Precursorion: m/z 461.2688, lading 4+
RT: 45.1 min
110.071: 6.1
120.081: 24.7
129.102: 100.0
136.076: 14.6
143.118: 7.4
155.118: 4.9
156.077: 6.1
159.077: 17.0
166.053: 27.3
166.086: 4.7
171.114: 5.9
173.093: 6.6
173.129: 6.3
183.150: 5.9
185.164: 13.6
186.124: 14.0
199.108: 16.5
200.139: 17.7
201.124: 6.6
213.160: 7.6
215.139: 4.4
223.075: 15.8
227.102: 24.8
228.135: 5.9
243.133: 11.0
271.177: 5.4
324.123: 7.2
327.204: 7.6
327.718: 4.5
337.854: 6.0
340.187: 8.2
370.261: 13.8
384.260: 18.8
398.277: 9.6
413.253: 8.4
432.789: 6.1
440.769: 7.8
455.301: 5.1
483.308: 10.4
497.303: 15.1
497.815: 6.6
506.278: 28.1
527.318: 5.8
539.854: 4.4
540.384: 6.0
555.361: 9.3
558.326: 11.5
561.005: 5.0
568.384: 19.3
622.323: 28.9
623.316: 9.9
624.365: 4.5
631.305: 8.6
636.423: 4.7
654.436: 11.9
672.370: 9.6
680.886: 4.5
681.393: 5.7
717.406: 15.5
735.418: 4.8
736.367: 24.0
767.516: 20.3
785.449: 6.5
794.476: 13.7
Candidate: AKAVGKVIPELNGKLTGM[+15.9949], about even, 50%; else AKAVGKVLPELNGKLTGM[+15.9949], about even, 50%
Measured neutral mass: 1841.046 Da
Annotated peaks, taking the likeliest candidate:
110.071: 6.1 ?
120.081: 24.7 ?
129.102: 100.0 ?
136.076: 14.6 ?
143.118: 7.4 ?
155.118: 4.9 ?
156.077: 6.1 ?
159.077: 17.0 y2-CH4SO
166.053: 27.3 y1
166.086: 4.7 ?
171.114: 5.9 ?
173.093: 6.6 ?
173.129: 6.3 ?
183.150: 5.9 ?
185.164: 13.6 ?
186.124: 14.0 ?
199.108: 16.5 ?
200.139: 17.7 b2
201.124: 6.6 ?
213.160: 7.6 ?
215.139: 4.4 ?
223.075: 15.8 y2
227.102: 24.8 ?
228.135: 5.9 AVG internal
243.133: 11.0 ?
271.177: 5.4 b3
324.123: 7.2 y3
327.204: 7.6 ?
327.718: 4.5 b7++
337.854: 6.0 ?
340.187: 8.2 IPE internal
370.261: 13.8 ?
384.260: 18.8 b8++
398.277: 9.6 GKVI internal
413.253: 8.4 LNGK internal
432.789: 6.1 b9++
440.769: 7.8 ?
455.301: 5.1 ?
483.308: 10.4 ?
497.303: 15.1 ?
497.815: 6.6 ?
506.278: 28.1 ?
527.318: 5.8 ?
539.854: 4.4 ?
540.384: 6.0 ?
555.361: 9.3 b6
558.326: 11.5 y6-CH4SO
561.005: 5.0 ?
568.384: 19.3 ?
622.323: 28.9 y6
623.316: 9.9 ?
624.365: 4.5 ?
631.305: 8.6 ?
636.423: 4.7 b7-H2O
654.436: 11.9 b7
672.370: 9.6 y7-CH4SO
680.886: 4.5 ?
681.393: 5.7 ?
717.406: 15.5 ?
735.418: 4.8 ?
736.367: 24.0 y7
767.516: 20.3 b8
785.449: 6.5 y8-CH4SO
794.476: 13.7 ?

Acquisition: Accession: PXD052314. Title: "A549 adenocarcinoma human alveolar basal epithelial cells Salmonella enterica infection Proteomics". The study covers Escherichia coli and Homo sapiens. Recorded for this sample: strain: A549; material: cells. The peptides were analyzed without enzymatic digestion. Spectra from Orbitrap Exploris 480, fragmentation method HCD.